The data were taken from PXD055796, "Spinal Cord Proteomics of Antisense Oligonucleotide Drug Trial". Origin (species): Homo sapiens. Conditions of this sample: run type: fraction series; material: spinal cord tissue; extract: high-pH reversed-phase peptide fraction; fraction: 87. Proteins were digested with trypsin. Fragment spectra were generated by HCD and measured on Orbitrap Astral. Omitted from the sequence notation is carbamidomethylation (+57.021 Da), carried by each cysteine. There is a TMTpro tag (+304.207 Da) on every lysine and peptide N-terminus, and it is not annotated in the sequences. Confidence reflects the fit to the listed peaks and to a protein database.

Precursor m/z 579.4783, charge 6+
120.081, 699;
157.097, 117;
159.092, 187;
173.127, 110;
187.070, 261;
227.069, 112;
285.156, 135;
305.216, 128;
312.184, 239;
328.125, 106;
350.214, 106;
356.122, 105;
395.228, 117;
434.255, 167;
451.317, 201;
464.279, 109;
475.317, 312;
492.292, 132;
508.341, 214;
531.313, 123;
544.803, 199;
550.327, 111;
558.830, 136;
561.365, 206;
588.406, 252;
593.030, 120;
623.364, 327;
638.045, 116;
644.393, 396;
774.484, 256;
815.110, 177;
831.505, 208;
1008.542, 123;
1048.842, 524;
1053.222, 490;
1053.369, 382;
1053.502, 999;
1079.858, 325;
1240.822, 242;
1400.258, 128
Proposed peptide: EPLFESVTSLDSFGNLEVSPPVTVN(deam)GK, probability 90%
Mods: deamidation on N25
Molecular formula: C144[13C]14H249N31[15N]4O51
Precursor mass error: -1.6 ppm
Share of listed intensity explained: 32%
Bonds covered: 7 of 26
From protein: Protein-arginine deiminase type-2 (PADI2, Q9Y2J8)
Position in protein: 396-422
Protein's organism: Homo sapiens
Measured neutral mass: 3470.826 Da
Matched peaks:
120.081, 699 "Imm-F";
157.097, 117 "unknown";
159.092, 187 "unknown";
173.127, 110 "unknown";
187.070, 261 "unknown";
227.069, 112 "unknown";
285.156, 135 "int. GNL";
305.216, 128 "cleaved tag";
312.184, 239 "y3(2+)";
328.125, 106 "unknown";
350.214, 106 "unknown";
356.122, 105 "unknown";
395.228, 117 "int. PPVT";
434.255, 167 "b1";
451.317, 201 "y1";
464.279, 109 "unknown";
475.317, 312 "unknown";
492.292, 132 "unknown";
508.341, 214 "y2";
531.313, 123 "b2";
544.803, 199 "unknown";
550.327, 111 "y8-NH3(2+)";
558.830, 136 "y8(2+)";
561.365, 206 "unknown";
588.406, 252 "unknown";
593.030, 120 "unknown";
623.364, 327 "y3";
638.045, 116 "unknown";
644.393, 396 "b3";
774.484, 256 "unknown";
815.110, 177 "unknown";
831.505, 208 "unknown";
1008.542, 123 "unknown";
1048.842, 524 "unknown";
1053.222, 490 "unknown";
1053.369, 382 "unknown";
1053.502, 999 "unknown";
1079.858, 325 "unknown";
1240.822, 242 "unknown";
1400.258, 128 "unknown"